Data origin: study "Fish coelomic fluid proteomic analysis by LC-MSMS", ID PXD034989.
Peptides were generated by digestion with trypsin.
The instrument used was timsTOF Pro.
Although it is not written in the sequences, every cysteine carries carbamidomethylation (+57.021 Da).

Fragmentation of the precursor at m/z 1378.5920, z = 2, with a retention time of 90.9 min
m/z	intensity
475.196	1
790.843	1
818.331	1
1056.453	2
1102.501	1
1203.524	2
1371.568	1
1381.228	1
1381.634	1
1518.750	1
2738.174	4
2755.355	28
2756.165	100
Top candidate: VM(ox)NNDLDNFM(ox)VEVFGQGFEEDFK
How sure: possible
Ions assigned:
1056.453 y9
1203.524 y10
475.196 b4
818.331 b7